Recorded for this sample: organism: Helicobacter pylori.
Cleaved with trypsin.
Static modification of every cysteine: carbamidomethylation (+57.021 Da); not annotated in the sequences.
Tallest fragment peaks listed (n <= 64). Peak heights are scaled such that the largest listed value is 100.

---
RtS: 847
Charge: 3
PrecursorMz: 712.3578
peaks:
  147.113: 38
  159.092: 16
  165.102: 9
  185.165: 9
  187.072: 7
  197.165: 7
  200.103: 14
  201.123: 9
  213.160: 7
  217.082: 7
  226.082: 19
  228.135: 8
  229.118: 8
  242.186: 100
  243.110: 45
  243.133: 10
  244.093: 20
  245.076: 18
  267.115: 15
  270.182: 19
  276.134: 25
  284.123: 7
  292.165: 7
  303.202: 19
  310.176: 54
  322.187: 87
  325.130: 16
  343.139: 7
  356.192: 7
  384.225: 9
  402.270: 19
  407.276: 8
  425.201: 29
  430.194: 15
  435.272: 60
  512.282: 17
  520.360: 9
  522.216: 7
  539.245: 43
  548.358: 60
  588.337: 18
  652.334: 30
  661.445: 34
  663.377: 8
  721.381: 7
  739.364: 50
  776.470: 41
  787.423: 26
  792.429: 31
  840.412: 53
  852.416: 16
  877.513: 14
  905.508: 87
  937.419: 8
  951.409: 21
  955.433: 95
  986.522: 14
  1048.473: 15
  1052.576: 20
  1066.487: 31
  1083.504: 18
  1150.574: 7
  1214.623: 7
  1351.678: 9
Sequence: IAHILIDEFQDTSLNDYK - 99%
Molecular formula: C96H147N23O32
Calculated mass: 2134.0582 Da
Precursor error: -3.1 ppm
Intensity explained: 64%
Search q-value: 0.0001
Measured neutral mass: 2134.052 Da
Residues the ladder does not order: I1-H3
Peak identities:
y8 955.433
b8 905.508
b3 322.187
b5 548.358
b4 435.272
y2 310.176
y7 840.412
y6 739.364
y4 539.245
b7 776.470
y1 147.113
b6 661.445
y9-NH3 1066.487
y5 652.334
y3 425.201
int(FQ) 276.134
b9 1052.576
int(QD) 244.093
int(DE) 245.076
y9 1083.504
int(SLND) 430.194
a8 877.513
a5 520.360
int(SL) 201.123
int(LN) 228.135
a4 407.276
y8-H2O 937.419
int(ID) 229.118
int(DT) 217.082
y4-NH3 522.216
y2-H2O 292.165